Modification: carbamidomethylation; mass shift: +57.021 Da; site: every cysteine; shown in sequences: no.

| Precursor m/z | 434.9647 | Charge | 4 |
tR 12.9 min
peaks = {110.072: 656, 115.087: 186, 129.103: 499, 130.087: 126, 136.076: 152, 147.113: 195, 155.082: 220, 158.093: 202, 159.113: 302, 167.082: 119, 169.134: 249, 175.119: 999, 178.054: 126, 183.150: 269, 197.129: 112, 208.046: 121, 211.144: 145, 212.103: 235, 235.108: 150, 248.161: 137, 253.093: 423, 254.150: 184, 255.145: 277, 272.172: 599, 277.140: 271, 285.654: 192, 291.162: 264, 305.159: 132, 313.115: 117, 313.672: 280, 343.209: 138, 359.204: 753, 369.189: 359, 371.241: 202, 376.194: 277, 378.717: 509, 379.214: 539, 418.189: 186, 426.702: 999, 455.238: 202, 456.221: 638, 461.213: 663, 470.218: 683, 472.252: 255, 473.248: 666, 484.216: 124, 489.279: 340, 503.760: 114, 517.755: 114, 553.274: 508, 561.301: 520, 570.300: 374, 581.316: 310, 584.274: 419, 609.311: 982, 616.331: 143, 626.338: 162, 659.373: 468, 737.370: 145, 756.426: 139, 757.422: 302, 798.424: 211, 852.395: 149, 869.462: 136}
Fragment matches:
110.072 Imm-H
158.093 y1-17
159.113 a2
175.119 y1
212.103 internal PN
255.145 y2-17
272.172 y2
277.140 y5-17^2
285.654 y5^2
305.159 b5^2
343.209 b3
359.204 y3
369.189 b6^2
418.189 b7-17^2
426.702 b7^2
455.238 y4-18
456.221 y4-17
461.213 b8-18^2
470.218 b8^2
472.252 b4
473.248 y4
517.755 b9-18^2
553.274 y5-17
570.300 y5
581.316 a5
584.274 b10^2
609.311 b5
737.370 b6
852.395 b7
Best match: SVREHQDSLDPNSPR 99%
PTMs: none
Theoretical neutral mass: 1735.8238 Da
Precursor mass error: +3.4 ppm
Share of listed intensity explained: 60%
Cleavages seen: 11 of 14
Source protein: Cytochrome P450 2F2 (Cyp2f2, P33267)
Residues: 248-262
Species: Mus musculus
Measured neutral mass: 1735.830 Da
Stretches of unproven order: S1-R3, L9-D10

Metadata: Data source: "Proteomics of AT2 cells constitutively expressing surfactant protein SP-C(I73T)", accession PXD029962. Derived from Mus musculus. Proteomic comparison of isolated lung alveolar type 2 cells from postnatal day 21 mice. Mice carry the surfactant protein C I73T knock-in mutation, with or without AT2-specific Emc3 deletion, and are compared with controls. The aim is to see how Emc3 loss changes the proteome altered by the mutation. Sample details: strain: C57BL/6J; material: isolated lung alveolar type 2 cells; genotype: wild type (WT/CreERT). Enzymatic digestion was performed using trypsin. The mass spectrometer used was Q Exactive HF, with HCD as the fragmentation method.